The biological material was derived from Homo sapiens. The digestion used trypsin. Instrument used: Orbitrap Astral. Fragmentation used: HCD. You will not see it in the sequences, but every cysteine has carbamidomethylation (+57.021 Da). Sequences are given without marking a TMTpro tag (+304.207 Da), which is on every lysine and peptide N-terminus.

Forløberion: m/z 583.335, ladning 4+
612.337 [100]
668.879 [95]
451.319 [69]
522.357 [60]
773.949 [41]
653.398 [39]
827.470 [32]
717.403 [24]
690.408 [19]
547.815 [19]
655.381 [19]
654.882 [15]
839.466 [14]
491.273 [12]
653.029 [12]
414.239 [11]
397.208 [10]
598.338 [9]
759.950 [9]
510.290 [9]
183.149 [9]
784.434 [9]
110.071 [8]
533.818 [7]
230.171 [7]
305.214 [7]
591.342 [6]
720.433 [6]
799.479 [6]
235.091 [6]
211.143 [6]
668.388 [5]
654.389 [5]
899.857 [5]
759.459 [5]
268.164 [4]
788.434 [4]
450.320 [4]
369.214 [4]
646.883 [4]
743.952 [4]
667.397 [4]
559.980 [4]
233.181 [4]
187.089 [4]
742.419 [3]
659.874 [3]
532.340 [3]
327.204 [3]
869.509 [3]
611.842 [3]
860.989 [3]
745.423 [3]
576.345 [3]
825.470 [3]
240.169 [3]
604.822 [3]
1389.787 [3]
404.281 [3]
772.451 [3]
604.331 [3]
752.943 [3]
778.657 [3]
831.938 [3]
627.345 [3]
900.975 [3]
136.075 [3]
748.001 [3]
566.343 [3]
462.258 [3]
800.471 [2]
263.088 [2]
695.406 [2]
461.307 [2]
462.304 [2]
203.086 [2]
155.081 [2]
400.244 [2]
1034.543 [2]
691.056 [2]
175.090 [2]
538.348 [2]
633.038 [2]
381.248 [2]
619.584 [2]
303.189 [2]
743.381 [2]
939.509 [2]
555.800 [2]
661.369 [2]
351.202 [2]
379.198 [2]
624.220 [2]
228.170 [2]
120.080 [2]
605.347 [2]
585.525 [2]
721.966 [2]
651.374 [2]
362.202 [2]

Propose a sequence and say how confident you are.
NATVHPGLELPLMMAK - 0.99

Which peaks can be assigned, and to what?
110.071 = imm(H), 155.081 = int(PG), 175.090 = int(MA-28), 183.149 = int(LP-28), 203.086 = int(MA), 211.143 = int(LP), 235.091 = int(MM-28), 263.088 = int(MM), 268.164 = int(PGL), 305.214 = intact tag, 327.204 = y(3)^2, 397.208 = int(PGLE), 414.239 = b(5)^2, 451.319 = y(1), 462.304 = a(2), 491.273 = b(7)^2, 510.290 = int(PGLEL), 522.357 = y(2), 547.815 = b(8)^2, 591.342 = b(3), 612.337 = b(9)^2, 653.398 = y(3), 659.874 = b(10)-18^2, 668.879 = b(10)^2, 690.408 = b(4), 717.403 = b(11)^2, 773.949 = b(12)^2, 784.434 = y(4), 827.470 = b(5), 839.466 = b(13)^2, 1389.787 = y(10)-17

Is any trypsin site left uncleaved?
Zero.